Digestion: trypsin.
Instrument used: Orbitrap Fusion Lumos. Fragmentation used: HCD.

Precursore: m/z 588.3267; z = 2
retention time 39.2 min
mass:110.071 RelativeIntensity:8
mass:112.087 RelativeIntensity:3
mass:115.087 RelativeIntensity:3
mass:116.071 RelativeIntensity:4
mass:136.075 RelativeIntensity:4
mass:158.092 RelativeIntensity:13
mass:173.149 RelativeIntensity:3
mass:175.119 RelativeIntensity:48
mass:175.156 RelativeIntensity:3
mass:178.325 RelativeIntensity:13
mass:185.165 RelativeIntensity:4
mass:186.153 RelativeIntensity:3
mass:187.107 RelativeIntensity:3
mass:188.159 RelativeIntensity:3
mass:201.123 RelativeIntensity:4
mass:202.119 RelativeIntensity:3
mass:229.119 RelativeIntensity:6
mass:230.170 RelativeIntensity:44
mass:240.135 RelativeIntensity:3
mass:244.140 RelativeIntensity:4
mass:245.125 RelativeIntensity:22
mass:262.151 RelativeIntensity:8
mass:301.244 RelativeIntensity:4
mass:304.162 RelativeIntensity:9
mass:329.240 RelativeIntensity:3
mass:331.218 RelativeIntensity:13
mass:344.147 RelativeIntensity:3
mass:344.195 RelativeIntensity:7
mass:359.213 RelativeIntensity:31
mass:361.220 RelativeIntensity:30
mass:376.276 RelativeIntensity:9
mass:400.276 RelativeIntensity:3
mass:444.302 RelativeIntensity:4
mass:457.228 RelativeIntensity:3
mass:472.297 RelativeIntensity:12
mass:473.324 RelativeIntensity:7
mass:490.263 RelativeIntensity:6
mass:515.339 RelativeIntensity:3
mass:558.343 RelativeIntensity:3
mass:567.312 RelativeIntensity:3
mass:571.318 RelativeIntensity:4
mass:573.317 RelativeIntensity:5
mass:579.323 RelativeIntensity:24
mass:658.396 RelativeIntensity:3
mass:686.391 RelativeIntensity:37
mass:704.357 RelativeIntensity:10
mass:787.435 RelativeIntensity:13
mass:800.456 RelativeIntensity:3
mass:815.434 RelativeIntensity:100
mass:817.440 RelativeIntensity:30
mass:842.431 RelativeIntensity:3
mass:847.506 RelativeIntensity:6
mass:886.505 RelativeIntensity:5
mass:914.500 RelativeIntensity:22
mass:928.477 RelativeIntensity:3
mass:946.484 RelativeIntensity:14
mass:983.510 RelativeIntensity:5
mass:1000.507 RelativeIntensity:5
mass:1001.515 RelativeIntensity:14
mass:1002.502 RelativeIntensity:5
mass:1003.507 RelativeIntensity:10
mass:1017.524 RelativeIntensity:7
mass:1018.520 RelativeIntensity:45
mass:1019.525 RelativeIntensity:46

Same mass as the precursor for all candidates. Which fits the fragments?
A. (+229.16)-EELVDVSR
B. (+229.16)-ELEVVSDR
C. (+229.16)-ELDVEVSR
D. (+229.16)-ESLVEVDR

Choice C ((+229.16)-ELDVEVSR).

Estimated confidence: confident
Explained peaks: 815.43 -> b5; 175.12 -> y1; 230.17 -> cleaved tag; 686.39 -> b4; 359.21 -> b1; 817.44 -> y7; 361.22 -> y3; 579.32 -> parent-H2O²⁺; 245.13 -> y2-NH3; 914.50 -> b6; 158.09 -> y1-NH3; 787.44 -> a5; 331.22 -> a1; 472.30 -> b2; 704.36 -> y6; 262.15 -> y2; 344.20 -> y3-NH3; 229.12 -> internal LD; 490.26 -> y4; 886.51 -> a6; 571.32 -> y5-H2O; 201.12 -> internal LD-CO; 444.30 -> a2; 244.14 -> y2-H2O; 658.40 -> a4; 344.15 -> internal DVE; 457.23 -> internal LDVE; 187.11 -> internal VS; 112.09 -> imm R-NH3